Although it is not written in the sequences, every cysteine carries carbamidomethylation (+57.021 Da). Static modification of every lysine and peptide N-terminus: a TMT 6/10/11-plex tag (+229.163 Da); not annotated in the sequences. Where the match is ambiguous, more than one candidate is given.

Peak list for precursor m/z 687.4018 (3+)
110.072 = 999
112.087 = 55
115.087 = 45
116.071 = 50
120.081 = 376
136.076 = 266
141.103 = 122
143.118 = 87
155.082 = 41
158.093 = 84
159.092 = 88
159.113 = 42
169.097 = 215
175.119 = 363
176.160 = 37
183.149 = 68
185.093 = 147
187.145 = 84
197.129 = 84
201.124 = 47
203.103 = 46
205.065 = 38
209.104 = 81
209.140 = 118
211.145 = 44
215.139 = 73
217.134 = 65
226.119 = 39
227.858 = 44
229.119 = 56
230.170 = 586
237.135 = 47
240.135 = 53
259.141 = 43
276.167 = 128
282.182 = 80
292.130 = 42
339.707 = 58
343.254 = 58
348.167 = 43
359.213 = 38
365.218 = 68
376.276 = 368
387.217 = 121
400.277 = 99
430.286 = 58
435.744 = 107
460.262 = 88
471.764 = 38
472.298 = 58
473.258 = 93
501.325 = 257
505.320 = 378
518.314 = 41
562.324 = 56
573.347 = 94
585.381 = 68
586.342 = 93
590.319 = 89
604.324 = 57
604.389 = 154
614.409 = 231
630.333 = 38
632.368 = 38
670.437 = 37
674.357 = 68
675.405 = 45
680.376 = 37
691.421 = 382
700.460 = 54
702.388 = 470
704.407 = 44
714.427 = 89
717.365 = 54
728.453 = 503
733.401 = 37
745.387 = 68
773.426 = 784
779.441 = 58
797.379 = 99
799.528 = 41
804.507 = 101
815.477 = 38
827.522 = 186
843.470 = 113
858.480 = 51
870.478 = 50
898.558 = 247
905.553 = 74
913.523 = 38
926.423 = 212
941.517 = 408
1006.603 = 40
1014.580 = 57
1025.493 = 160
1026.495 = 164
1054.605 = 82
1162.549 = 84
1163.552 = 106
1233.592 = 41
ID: ETIEAPALTTLSVEK - very strong, 99%
Modifications: only the fixed ones
Molecular formula: C86[13C]8H160N18[15N]2O30
Backbone bonds with an ion: 14 of 14
What each peak is:
- 773.426: b5
- 230.170: whole tag
- 702.388: b4
- 941.517: b7
- 691.421: y4
- 505.320: y2
- 376.276: y1
- 604.389: y3
- 804.507: y5
- 573.347: b3
- 460.262: b2
- 1054.605: b8
- 282.182: int. PAL
- 905.553: y6
- 240.135: int. APA
- 870.478: b6
- 1006.603: y7
- 913.523: a7
- 359.213: b1

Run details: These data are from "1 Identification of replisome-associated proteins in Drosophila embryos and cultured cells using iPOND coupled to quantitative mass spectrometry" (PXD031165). The sample was taken from Drosophila melanogaster. Protease: trypsin. Fragmentation = HCD.